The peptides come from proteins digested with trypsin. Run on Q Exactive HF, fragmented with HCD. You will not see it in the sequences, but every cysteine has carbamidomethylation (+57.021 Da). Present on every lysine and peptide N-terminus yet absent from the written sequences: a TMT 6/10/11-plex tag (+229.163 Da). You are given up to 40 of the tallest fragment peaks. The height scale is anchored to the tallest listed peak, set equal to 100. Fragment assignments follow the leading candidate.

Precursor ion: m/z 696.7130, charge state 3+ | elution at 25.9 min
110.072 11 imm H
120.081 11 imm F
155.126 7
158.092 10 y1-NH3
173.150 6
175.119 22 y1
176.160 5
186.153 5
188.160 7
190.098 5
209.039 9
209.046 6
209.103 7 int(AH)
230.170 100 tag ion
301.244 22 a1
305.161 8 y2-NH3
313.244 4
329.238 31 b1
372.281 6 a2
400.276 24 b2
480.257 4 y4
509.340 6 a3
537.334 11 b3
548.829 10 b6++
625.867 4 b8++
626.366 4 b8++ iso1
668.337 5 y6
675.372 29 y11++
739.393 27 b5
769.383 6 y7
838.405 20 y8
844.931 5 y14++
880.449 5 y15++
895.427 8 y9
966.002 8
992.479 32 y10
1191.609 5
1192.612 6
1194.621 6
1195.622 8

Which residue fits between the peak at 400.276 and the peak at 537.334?
Taking the difference yields 137.058, in agreement with histidine (H), residue mass 137.059.

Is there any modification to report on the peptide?
Modified: yes (dehydration on S9).

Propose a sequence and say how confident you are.
VAHSDKPGS[Dehydrated]TSTASFR
Chance of being right: 90%

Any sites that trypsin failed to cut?
The peptide contains none.